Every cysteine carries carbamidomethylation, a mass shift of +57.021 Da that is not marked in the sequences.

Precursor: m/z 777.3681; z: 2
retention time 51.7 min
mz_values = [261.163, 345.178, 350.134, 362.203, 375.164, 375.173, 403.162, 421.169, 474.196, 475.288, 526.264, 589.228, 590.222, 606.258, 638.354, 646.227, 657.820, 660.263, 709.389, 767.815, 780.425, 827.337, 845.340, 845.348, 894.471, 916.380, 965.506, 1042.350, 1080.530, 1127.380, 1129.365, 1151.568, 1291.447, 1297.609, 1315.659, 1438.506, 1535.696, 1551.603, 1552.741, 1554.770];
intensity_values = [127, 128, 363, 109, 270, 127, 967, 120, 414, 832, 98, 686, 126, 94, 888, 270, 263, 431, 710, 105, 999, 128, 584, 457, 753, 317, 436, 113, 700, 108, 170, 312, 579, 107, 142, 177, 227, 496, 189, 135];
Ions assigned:
362.203: y3 +QSK
475.288: y4 +L
638.354: y5 +Y
709.389: y6 +A
780.425: y7 +A
894.471: y8 +N
965.506: y9 +A
1080.530: y10 +D
1151.568: y11 +A
657.820: y12++ +Y
403.162: b3 +[Gln->pyro-Glu]-QQY
474.196: b4 +A
589.228: b5 +D
660.263: b6 +A
845.340: b8 +NA
916.380: b9 +A
345.178: y3-NH3
1297.609: y12-NH3
827.337: b8-H2O
375.164: a3
350.134: internal-YAD
421.169: internal-YADA
Best candidate: [Gln->pyro-Glu]-QQYADANAAYLQSK, confident, 99%
PTMs: cyclisation to pyroglutamate on the N-terminus | Elemental formula: C68H100N18O24 | Calculated mass: 1552.7158 Da | Mass error: +3.8 ppm | Matched intensity: 74% | Cleavages seen: 10 of 13 | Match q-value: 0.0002 | Observed mass: 1552.722 Da | Order taken from the database: Q1-Q2, Q12-K14

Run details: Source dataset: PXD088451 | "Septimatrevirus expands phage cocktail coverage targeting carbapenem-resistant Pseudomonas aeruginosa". The enzyme used for digestion was trypsin. Mass spectrometer: timsTOF HT.